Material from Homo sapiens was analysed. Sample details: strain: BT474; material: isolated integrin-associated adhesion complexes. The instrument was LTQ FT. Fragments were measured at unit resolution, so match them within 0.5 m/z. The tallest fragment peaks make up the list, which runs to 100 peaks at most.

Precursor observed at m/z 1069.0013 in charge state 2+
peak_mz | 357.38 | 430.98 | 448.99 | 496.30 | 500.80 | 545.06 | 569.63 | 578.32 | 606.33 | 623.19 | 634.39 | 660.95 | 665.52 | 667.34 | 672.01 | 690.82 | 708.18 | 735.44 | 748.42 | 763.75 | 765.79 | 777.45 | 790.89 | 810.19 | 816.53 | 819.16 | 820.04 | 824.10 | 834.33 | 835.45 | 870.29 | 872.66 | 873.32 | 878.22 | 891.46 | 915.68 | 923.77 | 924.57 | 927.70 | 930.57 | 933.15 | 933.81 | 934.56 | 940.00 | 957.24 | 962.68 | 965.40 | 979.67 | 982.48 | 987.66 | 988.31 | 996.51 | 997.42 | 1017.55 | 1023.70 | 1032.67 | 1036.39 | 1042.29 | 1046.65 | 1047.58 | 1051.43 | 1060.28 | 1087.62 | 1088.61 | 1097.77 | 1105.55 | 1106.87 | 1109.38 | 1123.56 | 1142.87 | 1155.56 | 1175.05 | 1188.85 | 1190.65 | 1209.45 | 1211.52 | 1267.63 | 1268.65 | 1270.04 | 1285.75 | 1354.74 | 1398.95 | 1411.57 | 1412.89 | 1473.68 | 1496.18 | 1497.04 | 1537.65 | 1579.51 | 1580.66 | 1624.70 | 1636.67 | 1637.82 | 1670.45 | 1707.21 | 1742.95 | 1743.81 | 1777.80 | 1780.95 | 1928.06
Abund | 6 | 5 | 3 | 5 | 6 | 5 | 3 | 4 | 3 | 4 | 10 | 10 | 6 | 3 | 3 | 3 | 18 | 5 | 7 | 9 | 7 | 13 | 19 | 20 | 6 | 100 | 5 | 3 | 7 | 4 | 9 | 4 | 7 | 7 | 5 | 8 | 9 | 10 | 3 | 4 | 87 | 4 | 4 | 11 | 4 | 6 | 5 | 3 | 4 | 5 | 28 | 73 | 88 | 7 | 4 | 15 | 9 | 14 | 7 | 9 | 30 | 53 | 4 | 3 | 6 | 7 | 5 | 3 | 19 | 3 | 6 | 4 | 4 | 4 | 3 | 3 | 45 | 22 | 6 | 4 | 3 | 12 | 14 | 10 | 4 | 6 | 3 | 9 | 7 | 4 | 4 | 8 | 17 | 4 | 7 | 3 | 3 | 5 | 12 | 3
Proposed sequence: unassigned
Neutral mass: 2135.988 Da